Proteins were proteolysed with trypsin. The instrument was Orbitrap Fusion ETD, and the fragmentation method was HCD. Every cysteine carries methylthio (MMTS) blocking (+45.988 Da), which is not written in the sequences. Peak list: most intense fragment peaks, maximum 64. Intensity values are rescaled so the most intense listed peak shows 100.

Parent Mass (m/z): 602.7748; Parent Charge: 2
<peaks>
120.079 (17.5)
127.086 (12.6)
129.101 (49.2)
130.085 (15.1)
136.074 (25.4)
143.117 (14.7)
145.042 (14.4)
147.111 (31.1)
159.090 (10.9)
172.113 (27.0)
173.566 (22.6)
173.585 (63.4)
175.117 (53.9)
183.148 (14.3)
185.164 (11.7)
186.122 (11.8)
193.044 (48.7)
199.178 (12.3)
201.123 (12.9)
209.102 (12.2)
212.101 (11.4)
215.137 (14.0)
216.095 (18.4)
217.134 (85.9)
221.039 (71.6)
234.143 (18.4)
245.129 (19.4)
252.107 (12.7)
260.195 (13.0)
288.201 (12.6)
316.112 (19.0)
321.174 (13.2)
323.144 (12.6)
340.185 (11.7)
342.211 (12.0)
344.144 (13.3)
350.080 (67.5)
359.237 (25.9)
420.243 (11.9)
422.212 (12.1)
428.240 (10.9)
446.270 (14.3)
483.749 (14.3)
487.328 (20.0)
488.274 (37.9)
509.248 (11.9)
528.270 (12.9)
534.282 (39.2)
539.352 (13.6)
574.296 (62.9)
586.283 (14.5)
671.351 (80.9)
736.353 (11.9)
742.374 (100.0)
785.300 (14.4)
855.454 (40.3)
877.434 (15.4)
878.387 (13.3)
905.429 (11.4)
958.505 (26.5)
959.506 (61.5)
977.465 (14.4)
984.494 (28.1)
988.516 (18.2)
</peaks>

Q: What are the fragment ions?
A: 147.111 y1+, 234.143 y2+, 321.174 y3+, 420.243 y4+, 534.282 y5+, 671.351 y6+, 742.374 y7+, 855.454 y8+, 428.240 y8++, 984.494 y9+, 528.270 y10++, 221.039 b2+, 350.080 b3+, 785.300 b7+, 129.101 y1-H2O+, 130.085 y1-NH3+, 483.749 y9-H2O++, 193.044 a2+, 323.144 internal AHN, 422.212 internal AHNV

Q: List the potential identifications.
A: {"CAEIAHNVSSK": "99%"}

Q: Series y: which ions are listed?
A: y1, y2, y3, y4, y5, y6, y7, y8, y9 and y10.

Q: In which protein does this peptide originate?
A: Large ribosomal subunit protein eL32 (Rpl32, P62911), residues 96 to 106.

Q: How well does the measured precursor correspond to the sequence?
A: The theoretical value, m/z 602.7761, yields a relative error of -2.1 ppm.